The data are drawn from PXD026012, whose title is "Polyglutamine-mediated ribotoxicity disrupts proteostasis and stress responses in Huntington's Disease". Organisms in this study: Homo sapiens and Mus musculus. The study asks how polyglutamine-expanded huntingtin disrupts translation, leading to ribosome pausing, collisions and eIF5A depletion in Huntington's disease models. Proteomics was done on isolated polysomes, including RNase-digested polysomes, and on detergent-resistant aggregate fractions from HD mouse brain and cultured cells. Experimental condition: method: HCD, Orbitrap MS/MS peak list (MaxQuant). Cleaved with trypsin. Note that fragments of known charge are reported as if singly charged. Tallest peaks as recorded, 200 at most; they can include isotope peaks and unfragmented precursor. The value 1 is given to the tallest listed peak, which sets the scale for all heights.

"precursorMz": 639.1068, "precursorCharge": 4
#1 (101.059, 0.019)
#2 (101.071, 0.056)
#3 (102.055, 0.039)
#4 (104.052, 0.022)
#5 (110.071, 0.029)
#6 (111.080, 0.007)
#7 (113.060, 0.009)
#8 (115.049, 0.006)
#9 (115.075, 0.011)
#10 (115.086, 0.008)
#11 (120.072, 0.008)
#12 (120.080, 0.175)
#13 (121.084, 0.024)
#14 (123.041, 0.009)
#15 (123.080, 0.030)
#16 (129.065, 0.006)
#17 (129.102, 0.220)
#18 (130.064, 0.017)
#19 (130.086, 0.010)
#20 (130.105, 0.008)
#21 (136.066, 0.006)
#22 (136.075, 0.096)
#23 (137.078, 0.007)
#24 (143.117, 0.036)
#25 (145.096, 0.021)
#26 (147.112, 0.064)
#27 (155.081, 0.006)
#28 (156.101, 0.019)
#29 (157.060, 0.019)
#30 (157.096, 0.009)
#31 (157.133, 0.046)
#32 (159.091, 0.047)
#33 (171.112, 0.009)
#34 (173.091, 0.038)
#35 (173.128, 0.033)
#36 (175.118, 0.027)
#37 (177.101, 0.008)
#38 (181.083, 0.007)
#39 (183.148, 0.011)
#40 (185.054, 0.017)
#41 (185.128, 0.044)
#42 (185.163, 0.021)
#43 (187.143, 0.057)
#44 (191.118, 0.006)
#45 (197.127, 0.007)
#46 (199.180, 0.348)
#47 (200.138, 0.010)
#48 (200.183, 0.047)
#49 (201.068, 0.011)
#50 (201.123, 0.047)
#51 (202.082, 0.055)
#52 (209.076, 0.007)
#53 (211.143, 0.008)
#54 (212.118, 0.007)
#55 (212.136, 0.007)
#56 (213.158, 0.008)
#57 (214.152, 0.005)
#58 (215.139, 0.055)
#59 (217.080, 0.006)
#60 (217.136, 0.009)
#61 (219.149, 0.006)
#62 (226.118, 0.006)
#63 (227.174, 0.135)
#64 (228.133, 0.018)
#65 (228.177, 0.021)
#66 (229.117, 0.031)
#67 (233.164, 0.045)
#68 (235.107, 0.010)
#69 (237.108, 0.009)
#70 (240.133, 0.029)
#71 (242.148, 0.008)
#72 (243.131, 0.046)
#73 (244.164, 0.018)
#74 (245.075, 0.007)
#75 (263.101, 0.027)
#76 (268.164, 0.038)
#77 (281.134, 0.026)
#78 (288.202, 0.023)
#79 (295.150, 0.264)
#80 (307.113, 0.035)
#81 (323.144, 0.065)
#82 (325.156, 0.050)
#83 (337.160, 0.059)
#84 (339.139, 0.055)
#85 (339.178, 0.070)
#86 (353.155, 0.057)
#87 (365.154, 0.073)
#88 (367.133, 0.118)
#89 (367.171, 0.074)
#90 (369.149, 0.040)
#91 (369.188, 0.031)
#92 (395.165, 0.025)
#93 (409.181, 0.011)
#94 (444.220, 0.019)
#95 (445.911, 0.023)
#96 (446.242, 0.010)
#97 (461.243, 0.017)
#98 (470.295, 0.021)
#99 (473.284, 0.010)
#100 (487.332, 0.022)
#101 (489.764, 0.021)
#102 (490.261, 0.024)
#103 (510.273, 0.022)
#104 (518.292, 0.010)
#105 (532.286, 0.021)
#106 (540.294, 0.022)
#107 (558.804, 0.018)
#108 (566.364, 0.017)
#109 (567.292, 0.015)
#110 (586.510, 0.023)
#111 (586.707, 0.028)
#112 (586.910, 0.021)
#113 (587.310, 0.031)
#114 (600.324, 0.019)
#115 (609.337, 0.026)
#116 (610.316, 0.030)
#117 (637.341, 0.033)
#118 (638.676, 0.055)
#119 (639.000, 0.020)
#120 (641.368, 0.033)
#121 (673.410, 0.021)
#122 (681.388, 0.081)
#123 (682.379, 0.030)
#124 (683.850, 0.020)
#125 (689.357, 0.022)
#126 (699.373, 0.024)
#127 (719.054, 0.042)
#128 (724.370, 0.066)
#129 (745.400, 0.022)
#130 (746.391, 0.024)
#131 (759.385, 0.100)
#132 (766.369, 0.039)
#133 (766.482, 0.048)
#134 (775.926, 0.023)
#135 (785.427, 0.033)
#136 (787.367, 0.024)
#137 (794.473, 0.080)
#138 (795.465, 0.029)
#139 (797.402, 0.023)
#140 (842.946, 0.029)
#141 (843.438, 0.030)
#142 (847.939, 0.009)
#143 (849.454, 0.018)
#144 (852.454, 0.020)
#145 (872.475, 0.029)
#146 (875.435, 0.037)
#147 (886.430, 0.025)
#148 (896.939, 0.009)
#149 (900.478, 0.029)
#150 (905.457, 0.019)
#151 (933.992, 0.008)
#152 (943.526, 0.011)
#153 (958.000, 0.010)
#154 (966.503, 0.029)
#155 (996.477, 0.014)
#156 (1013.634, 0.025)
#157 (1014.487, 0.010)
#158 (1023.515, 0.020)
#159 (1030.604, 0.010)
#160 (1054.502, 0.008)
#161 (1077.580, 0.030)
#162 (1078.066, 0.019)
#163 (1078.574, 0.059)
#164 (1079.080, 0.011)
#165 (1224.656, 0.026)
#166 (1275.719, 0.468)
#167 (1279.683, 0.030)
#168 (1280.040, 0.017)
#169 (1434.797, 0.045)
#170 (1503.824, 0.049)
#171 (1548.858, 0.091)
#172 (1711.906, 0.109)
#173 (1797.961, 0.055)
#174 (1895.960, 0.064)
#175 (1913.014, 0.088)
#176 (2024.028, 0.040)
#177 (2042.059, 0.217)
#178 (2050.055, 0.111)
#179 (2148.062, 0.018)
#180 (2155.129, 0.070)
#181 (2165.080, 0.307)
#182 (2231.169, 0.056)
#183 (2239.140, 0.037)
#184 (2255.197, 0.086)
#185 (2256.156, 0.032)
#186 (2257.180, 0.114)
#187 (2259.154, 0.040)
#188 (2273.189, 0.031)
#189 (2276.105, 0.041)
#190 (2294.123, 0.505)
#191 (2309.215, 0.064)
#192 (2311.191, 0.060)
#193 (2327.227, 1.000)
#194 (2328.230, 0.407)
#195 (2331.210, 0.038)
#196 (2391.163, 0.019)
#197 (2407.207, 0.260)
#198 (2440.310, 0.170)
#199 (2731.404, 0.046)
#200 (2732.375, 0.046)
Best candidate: ILATIEDLDQKKNQALNIAWQK
Confidence in the match: good, 90%
Other possibilities: n/a
Monoisotopic mass: 2552.3962 Da
Precursor error: +0.7 ppm
Share of listed intensity explained: 31%
Backbone bonds with an ion: 8 of 21
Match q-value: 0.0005
Source protein: Structural maintenance of chromosomes protein 2 (Smc2, Q8CG48)
Stretches of unproven order: A3-T4, D7-Q14, A15-I18, A19-Q21
Assigned peaks:
mz,ion
2327.227,y20
2328.230,y20 iso1
199.180,a2
129.102,y1-18
2042.059,y17
2440.310,y21
227.174,b2
1913.014,y16
2155.129,y18
147.112,y1
2309.215,y20-18
101.071,imm Q
159.091,imm W
200.183,a2 iso1
719.054,y18^3
102.055,imm E
966.503,b9-18
228.177,b2 iso1
532.286,y4
444.220,y3-17
1078.066,y18^2
943.526,y8
130.086,y1-17
130.105,y1-18 iso1